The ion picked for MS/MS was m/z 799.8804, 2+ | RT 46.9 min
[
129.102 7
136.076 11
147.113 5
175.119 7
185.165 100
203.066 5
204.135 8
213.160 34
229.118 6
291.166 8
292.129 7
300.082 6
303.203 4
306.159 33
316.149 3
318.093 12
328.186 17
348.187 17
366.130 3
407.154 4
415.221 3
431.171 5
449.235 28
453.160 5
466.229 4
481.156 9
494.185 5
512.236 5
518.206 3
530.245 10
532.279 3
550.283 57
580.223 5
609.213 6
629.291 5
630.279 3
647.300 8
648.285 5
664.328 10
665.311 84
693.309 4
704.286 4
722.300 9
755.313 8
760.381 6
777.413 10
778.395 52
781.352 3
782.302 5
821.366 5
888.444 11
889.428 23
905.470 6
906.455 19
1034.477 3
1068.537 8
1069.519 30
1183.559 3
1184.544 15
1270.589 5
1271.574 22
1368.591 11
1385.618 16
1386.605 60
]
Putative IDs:
1. VIDSDYQLN[+0.9840]TTGSGK (secure, 99%)
PTMs: deamidation on N9
Mass error: -0.6 ppm
Matched intensity: 81%
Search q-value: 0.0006
Organism: Segatella baroniae
Assigned peaks:
ion	m/z
y1-H2O+	129.102
Y immonium	136.076
y1+	147.113
a2+	185.165
internal-DS	203.066
y2+	204.135
b2+	213.160
internal-ID	229.118
y3+	291.166
internal-YQ	292.129
internal-DSD-H2O	300.082
internal-IDS	316.149
internal-DSD	318.093
b3+	328.186
y4+	348.187
internal-SDY	366.130
internal-DYQ	407.154
b4+	415.221
y5+	449.235
internal-DSDY	481.156
internal-SDYQ	494.185
b5-H2O+	512.236
b5+	530.245
y6+	550.283
y7-H2O+	647.300
y7-NH3+	648.285
y7+	665.311
b6+	693.309
y8-H2O+	760.381
y8+	778.395
b7+	821.366
y9-H2O+	888.444
y9-NH3+	889.428
y9+	906.455
y10+	1069.519
y11+	1184.544
y12+	1271.574
y13-H2O+	1368.591
y13+	1386.605

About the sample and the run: The specimen is from Segatella baroniae B14. Sample conditions: strain: B14; material: cells; medium: M2-B. The proteins had been digested by trypsin. Spectra were recorded on Q Exactive HF using HCD fragmentation.